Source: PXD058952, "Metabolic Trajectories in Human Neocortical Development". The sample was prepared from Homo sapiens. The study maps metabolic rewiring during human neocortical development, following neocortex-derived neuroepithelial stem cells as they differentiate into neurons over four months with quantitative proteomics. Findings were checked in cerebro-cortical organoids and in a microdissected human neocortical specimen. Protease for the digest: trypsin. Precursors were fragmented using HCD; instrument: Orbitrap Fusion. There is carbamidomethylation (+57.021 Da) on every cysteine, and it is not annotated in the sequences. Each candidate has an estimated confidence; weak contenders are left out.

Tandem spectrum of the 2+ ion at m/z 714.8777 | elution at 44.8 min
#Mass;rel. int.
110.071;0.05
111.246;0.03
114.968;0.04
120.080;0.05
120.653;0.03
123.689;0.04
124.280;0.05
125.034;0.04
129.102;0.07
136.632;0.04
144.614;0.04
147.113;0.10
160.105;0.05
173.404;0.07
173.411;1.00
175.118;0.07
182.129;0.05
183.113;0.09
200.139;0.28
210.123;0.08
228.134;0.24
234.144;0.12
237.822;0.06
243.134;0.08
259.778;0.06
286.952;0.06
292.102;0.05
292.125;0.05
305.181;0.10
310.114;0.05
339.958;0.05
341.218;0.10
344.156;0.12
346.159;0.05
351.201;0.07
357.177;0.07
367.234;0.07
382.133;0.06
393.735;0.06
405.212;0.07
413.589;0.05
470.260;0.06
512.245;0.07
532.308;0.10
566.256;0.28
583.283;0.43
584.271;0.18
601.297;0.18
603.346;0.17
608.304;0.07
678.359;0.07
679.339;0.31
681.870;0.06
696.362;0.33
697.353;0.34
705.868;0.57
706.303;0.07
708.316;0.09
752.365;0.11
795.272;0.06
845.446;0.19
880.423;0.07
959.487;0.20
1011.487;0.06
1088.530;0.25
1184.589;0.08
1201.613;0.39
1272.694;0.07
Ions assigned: 147.113 y1 +K; 234.144 y2 +S; 305.181 y3 +A; 532.308 y5 +NL; 603.346 y6 +A; 845.446 y8 +NQ; 959.487 y9 +N; 1088.530 y10 +E; 1201.613 y11 +L; 228.134 b2 +QV; 341.218 b3 +L; 470.260 b4 +E; 1011.487 b9; 129.102 y1-H2O; 1184.589 y11-NH3; 210.123 b2-H2O; 880.423 b8-NH3; 200.139 a2; 705.868 prec-H2O(2+); 357.177 internal LEN
Top hit: QVLENNQANLASK (confidence 99%)
PTMs: none
Chemical formula: C59H101N19O22
Monoisotopic mass: 1427.7369 Da
Precursor mass error: +2.8 ppm
Bond coverage: 10 of 12
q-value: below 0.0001
From protein: Zinc finger E-box-binding homeobox 1 (ZEB1, P37275)
Protein positions: 427-439
Organism: Homo sapiens
Order taken from the database: Q1-V2, N6-Q7